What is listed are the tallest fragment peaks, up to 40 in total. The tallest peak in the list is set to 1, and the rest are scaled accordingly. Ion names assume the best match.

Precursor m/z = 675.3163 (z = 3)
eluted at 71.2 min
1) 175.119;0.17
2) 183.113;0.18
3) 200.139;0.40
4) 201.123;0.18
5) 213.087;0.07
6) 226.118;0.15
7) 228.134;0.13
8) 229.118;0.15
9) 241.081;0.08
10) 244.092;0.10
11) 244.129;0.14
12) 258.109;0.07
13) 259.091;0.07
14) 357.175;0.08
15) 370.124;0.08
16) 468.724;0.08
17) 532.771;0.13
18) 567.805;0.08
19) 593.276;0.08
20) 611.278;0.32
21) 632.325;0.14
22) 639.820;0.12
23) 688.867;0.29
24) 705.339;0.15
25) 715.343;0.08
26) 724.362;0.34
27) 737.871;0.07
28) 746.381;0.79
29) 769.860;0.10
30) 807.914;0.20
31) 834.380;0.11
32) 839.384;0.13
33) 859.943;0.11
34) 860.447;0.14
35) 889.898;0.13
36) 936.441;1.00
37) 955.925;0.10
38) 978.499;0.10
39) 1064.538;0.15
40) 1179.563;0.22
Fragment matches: y1 (175.119), y5 (611.278), y6 (724.362), y7 (839.384), y8 (936.441), y8^2+ (468.724), y9 (1064.538), y9^2+ (532.771), y10 (1179.563), y11^2+ (639.820), y12^2+ (705.339), y13^2+ (769.860), y14^2+ (834.380), y16^2+ (955.925), b2 (229.118), b3 (357.175), b10^2+ (593.276), y15-NH3^2+ (889.898), a2 (201.123), int(PD) (213.087), int(EE-H2O) (241.081), int(DQ) (244.092), int(DK) (244.129), int(QE) (258.109), int(EE) (259.091)
Proposed peptide: LDQEEMVDKPDIGSYER (confidence 0.99)
Mods: none; Mass error: +3.3 ppm; Matched intensity: 59%; Protein match: DmX-like protein 2 (Dmxl2, Q8BPN8); Residues: 2105-2121; Organism: Mus musculus; Observed mass: 2022.927 Da; Order not shown by the fragments: G13-E16

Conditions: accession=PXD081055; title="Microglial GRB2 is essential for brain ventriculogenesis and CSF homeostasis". The sample comes from Mus musculus. Conditions of this sample: material: whole brain; genotype: microglia-specific Grb2 knockout (Cx3cr1-Cre Grb2 fl/fl); health: hydrocephalus. Cleaved with trypsin. Instrument and fragmentation method: Q Exactive Plus, HCD.